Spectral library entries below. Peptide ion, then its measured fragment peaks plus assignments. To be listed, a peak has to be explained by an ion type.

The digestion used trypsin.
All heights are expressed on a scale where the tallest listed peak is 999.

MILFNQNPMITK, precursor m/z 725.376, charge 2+
```
217.142 (rel. 999) a2
230.160 (rel. 82) y2-H2O
245.126 (rel. 86) b2
248.160 (rel. 153) y2
342.191 (rel. 188) int. PMI
343.147 (rel. 82) int. NPM
357.156 (rel. 140) int. NQN
358.218 (rel. 83) b3
361.252 (rel. 251) y3
375.206 (rel. 82) int. LFN
454.206 (rel. 82) int. NQNP
589.326 (rel. 286) y5
685.344 (rel. 82) y6-H2O
928.468 (rel. 82) y8-NH3
945.517 (rel. 105) y8
1092.560 (rel. 82) y9
```
Estimated confidence: 99%

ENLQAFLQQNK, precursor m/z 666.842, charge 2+
```
147.117 (rel. 578) y1
216.101 (rel. 579) a2
226.089 (rel. 999) b2-H2O
244.095 (rel. 495) b2
261.160 (rel. 625) y2
339.167 (rel. 773) b3-H2O
372.190 (rel. 655) y3-NH3
500.239 (rel. 848) y4-NH3
630.352 (rel. 249) y5
703.333 (rel. 187) b6
777.412 (rel. 353) y6
831.430 (rel. 330) y7-NH3
848.439 (rel. 165) y7
944.473 (rel. 165) b8
976.482 (rel. 167) y8
1089.632 (rel. 189) y9
```
Estimated confidence: 99%

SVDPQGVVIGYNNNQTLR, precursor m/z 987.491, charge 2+
```
159.116 (rel. 200) a2
175.122 (rel. 225) y1
187.113 (rel. 150) b2
283.145 (rel. 679) int. PQG
285.160 (rel. 549) int. QGV
302.136 (rel. 230) b3
341.151 (rel. 200) int. DPQ
389.251 (rel. 150) y3
481.280 (rel. 221) int. PQGVV
509.229 (rel. 125) b5-H2O
517.315 (rel. 182) y4
566.271 (rel. 150) b6-H2O
631.346 (rel. 226) y5
683.332 (rel. 164) b7
842.402 (rel. 213) y7-NH3
859.420 (rel. 188) y7
1022.517 (rel. 150) y8
1062.464 (rel. 250) y9-NH3
1079.509 (rel. 999) y9
1192.626 (rel. 250) y10
1274.613 (rel. 150) y11-NH3
1291.672 (rel. 609) y11
1390.745 (rel. 250) y12
1447.780 (rel. 300) y13
```
Estimated confidence: 99%